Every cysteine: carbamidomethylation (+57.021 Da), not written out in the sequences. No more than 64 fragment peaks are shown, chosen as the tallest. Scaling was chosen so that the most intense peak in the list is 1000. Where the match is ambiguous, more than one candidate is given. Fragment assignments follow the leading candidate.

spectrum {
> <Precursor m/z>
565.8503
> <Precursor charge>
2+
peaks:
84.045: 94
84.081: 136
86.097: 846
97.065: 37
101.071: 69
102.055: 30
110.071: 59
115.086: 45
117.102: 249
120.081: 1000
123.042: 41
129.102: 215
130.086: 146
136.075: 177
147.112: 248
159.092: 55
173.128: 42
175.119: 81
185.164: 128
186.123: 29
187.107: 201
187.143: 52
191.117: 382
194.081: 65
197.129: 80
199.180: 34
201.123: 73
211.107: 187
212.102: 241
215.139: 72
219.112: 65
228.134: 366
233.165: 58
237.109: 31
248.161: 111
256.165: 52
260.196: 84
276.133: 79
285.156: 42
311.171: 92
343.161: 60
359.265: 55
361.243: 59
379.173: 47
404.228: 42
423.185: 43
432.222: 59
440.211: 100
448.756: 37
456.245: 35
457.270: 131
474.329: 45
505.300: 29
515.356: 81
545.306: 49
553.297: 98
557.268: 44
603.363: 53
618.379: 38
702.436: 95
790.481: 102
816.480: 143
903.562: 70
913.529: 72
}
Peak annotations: 84.045 imm. Q-NH3; 84.081 imm. K-NH3; 86.097 imm. L/I; 101.071 imm. Q; 120.081 imm. F; 129.102 y1-H2O; 130.086 y1-NH3; 147.112 y1; 211.107 b2-NH3; 228.134 b2; 256.165 GVV internal; 260.196 y2; 276.133 FQ internal; 285.156 QGV internal; 359.265 y3; 432.222 FQGV internal; 515.356 y5; 790.481 y7; 903.562 y8
Putative peptide: VQIFQGVVLK (confidence 99%)
Calculated monoisotopic mass: 1129.6859 Da; Bond coverage: 6 of 9; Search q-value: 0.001; From protein: Large ribosomal subunit protein bL19 (rplS, A0A521G4V4); Measured neutral mass: 1129.686 Da

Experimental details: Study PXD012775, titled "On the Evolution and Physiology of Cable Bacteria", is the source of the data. The origin of the sample is Candidatus Electronema. The sample: material: freshwater sediment enrichment lysate. The sample was digested using trypsin. Measured on Q Exactive. Where isotope peaks gave a fragment's charge, it was converted to its singly charged m/z.